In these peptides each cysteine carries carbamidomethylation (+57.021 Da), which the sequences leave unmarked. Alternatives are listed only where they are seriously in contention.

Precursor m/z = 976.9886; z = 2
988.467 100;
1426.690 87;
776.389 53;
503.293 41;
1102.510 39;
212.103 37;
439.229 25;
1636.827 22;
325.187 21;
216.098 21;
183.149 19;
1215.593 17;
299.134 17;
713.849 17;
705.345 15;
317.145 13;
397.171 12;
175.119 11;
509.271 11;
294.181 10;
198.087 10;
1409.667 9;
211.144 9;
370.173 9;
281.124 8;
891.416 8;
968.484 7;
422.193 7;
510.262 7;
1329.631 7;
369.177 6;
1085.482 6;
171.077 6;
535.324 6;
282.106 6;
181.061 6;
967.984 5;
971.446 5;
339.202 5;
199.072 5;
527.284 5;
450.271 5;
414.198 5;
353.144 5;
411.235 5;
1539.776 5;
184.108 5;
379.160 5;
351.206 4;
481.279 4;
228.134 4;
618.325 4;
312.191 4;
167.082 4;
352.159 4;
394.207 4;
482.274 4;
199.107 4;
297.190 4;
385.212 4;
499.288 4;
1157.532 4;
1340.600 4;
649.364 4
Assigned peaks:
  175.119 y1 +R
  503.293 y4 +TNI
  618.325 y5 +N[+0.9840]
  705.345 y6 +S
  776.389 y7 +A
  891.416 y8 +D
  988.467 y9 +P
  1102.510 y10 +N
  1215.593 y11 +L
  1329.631 y12 +N
  1426.690 y13 +P
  713.849 y13 2+
  1539.776 y14 +L
  1636.827 y15 +P
  216.098 b2 +QS
  317.145 b3 +T
  414.198 b4 +P
  527.284 b5 +L
  971.446 y9-NH3
  1085.482 y10-NH3
  1409.667 y13-NH3
  198.087 b2-H2O
  199.072 b2-NH3
  299.134 b3-H2O
  397.171 b4-NH3
  509.271 b5-H2O
  499.288 a5
  967.984 precursor-H2O 2+
  183.149 internal PL-CO
  184.108 internal PN-CO
  199.107 internal TP
  211.144 internal PL
  212.103 internal PN
  228.134 internal NL
  294.181 internal TPL-H2O
  312.191 internal TPL
  325.187 internal LPN
  439.229 internal PNLN
  535.324 internal PLPNL
  649.364 internal PLPNLN
  968.484 precursor-H2O 2+ isotope
Possible peptides:
1. QSTPLPNLNPDASN[+0.9840]TNIR: 99%
Modifications: deamidation on N14
Calculated monoisotopic mass: 1951.9599 Da
Matched intensity: 86%
Order taken from the database: Q1-S2, T15-I17

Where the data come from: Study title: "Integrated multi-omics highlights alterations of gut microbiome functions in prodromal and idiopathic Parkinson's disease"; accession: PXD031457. Sample conditions: organism: human gut metagenome; material: feces. The protease used was trypsin. Data were collected on Q Exactive HF.